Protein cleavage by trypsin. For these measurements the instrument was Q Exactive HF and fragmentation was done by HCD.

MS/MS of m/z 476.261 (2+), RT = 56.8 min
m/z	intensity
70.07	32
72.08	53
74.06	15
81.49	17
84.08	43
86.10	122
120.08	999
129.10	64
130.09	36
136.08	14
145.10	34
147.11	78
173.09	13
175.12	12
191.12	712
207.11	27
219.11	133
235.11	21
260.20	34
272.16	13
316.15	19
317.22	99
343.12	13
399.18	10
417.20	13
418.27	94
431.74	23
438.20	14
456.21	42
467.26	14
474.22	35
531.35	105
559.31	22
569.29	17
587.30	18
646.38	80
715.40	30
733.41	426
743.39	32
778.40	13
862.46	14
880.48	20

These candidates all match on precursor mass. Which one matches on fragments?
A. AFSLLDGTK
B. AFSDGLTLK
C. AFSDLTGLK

Choice C (AFSDLTGLK). Matching the b and y ions to the spectrum gives 5 for A, 7 for B and 9 for C.

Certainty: 99%
Fragment matches:
120.08  immonium F
191.12  a2
733.41  y7
219.11  b2
86.10  immonium L/I
531.35  y5
317.22  y3
418.27  y4
646.38  y6
147.11  y1
129.10  y1-H2O
84.08  immonium K-NH3
130.09  y1-NH3
260.20  y2
715.40  y7-H2O
207.11  internal-FS-CO
431.74  y8-H2O 2+
235.11  internal-FS
880.48  y8
316.15  internal-SDL
74.06  immonium T
862.46  y8-H2O
467.26  prec-H2O 2+
272.16  internal-LTG
417.20  internal-SDLT